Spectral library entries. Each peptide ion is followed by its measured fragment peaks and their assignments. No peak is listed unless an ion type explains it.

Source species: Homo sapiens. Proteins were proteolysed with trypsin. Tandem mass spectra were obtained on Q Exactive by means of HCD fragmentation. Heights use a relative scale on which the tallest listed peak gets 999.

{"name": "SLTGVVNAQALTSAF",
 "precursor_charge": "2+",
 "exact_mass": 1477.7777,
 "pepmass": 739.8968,
 "peaks": [[120.080,999,"F immonium"],[166.085,905,"y1"],[173.127,728,"a2"],[201.122,596,"b2"],[237.122,454,"y2"],[159.076,313,"internal-TG"],[440.248,305,"b5-H2O"],[941.501,266,"b10"],[341.180,266,"b4-H2O"],[923.492,231,"b10-H2O"],[458.258,203,"b5"],[131.080,200,"internal-TG-CO"],[258.143,183,"internal-TGV"],[302.169,169,"b3"],[385.179,161,"internal-NAQA"],[924.481,153,"b10-NH3"],[430.262,147,"a5"],[742.406,121,"b8"],[157.133,114,"internal-AL-CO"],[359.190,109,"b4"],[200.101,104,"internal-AQ"],[314.143,97,"internal-NAQ"],[185.127,97,"internal-AL"],[215.137,95,"internal-LT"],[197.127,92,"internal-LT-H2O"],[870.464,90,"b9"],[324.154,81,"y3"],[271.138,80,"internal-AQA"],[183.112,78,"b2-H2O"],[284.159,78,"b3-H2O"],[719.362,77,"y7-H2O"],[357.211,73,"internal-TGVV"],[853.437,73,"b9-NH3"],[313.185,71,"internal-VVN"],[425.202,70,"y4"]]}
P(correct): 99%